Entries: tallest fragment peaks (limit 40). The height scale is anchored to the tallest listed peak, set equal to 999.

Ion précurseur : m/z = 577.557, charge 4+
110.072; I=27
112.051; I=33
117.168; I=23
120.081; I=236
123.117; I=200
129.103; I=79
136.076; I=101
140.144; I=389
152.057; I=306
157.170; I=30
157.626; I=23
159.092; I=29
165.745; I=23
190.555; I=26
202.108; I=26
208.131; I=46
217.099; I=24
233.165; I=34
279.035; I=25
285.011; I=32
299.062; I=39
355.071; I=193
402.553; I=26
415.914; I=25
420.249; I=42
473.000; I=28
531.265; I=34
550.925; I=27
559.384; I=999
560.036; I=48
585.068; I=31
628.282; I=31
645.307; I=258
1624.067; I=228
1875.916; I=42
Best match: KKPYLTTEQVVDFINNNQR
Posterior probability: 60%
Interpreted peaks:
531.27,y4
645.31,y5
129.10,b2++
628.28,y5-NH3
120.08,Imm-F
136.08,Imm-Y

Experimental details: Sample from Exaiptasia diaphana. The sample: material: whole anemones; extract: TiO2 phosphopeptide enrichment after high pH fractionation. Proteolysis was carried out with trypsin. Fragment peaks have been charge-reduced to 1+ wherever their charge could be determined.